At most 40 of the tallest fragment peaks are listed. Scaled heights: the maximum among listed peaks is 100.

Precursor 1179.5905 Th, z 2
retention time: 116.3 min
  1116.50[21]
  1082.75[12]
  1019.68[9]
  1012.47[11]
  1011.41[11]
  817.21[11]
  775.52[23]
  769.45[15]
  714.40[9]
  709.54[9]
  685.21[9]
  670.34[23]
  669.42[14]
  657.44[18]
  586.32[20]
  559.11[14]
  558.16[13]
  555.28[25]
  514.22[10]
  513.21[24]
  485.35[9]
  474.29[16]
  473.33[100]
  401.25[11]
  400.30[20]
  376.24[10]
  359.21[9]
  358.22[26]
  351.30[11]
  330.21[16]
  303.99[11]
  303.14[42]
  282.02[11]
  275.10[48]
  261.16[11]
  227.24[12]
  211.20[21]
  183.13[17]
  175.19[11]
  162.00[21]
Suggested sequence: (+26.02)-LYPLFDIAGPYAGADVNGFGFK
Estimated probability: 0.40
Alternatives: none
Measured neutral mass: 2357.166 Da
Assigned peaks:
  1116.50[21] = ?
  1082.75[12] = y11
  1019.68[9] = ?
  1012.47[11] = ?
  1011.41[11] = y10
  817.21[11] = ?
  775.52[23] = b6
  769.45[15] = ?
  714.40[9] = ?
  709.54[9] = ?
  685.21[9] = ?
  670.34[23] = ?
  669.42[14] = y6
  657.44[18] = ?
  586.32[20] = ?
  559.11[14] = ?
  558.16[13] = ?
  555.28[25] = y5
  514.22[10] = b4 isotope
  513.21[24] = b4
  485.35[9] = a4
  474.29[16] = ?
  473.33[100] = ?
  401.25[11] = ?
  400.30[20] = b3
  376.24[10] = ?
  359.21[9] = ?
  358.22[26] = ?
  351.30[11] = y3
  330.21[16] = ?
  303.99[11] = ?
  303.14[42] = b2
  282.02[11] = ?
  275.10[48] = a2
  261.16[11] = ?
  227.24[12] = ?
  211.20[21] = ?
  183.13[17] = ?
  175.19[11] = ?
  162.00[21] = ?

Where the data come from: Material from Salmonella phage SPN3US was analysed. Experimental condition: material: cells; medium: M9CA medium with glucose. Digestion was done with trypsin. For these measurements the instrument was Orbitrap Fusion Lumos. The fragment scans are low resolution (about ±0.5 m/z).